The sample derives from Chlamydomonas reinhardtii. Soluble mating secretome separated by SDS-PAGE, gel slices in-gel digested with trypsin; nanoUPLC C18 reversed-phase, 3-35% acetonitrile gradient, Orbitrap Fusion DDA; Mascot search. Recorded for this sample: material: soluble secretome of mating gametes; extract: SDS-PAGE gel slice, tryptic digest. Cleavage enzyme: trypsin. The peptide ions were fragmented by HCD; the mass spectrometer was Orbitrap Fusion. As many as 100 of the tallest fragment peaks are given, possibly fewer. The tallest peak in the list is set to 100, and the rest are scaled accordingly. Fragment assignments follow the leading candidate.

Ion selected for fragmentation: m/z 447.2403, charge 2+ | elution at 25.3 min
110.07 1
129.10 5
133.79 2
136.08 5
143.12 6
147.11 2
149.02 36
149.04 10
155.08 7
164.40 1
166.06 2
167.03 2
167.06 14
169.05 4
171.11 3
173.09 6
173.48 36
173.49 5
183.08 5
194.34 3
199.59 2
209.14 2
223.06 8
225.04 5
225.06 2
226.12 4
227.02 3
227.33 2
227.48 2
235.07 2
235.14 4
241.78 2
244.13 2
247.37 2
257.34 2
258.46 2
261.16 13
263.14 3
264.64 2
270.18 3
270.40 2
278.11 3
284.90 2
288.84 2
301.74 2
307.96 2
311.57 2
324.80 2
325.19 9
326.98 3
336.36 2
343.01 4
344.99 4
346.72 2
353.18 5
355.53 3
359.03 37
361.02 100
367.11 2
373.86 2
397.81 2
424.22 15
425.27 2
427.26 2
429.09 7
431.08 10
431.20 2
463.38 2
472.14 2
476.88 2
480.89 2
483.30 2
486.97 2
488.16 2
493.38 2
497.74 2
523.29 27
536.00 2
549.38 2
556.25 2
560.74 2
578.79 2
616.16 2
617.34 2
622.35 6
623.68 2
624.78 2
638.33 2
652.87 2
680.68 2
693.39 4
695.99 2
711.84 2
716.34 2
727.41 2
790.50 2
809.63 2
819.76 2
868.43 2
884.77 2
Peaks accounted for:
mz,ion
147.11,y1
261.16,y2
424.22,y3
523.29,y4
622.35,y5
693.39,y6
129.10,y1-H2O
183.08,b2-H2O
353.18,b4-H2O
173.09,a2
244.13,a3
136.08,imm(Y)
Top candidate: EAAVVYNK (confidence 99%)
Calculated mass: 892.4654 Da
Precursor mass error: +0.7 ppm
Share of listed intensity explained: 17%
Bonds covered: 6 of 7
Protein's organism: Chlamydomonas reinhardtii
Observed mass: 892.466 Da
Order taken from the database: E1-A2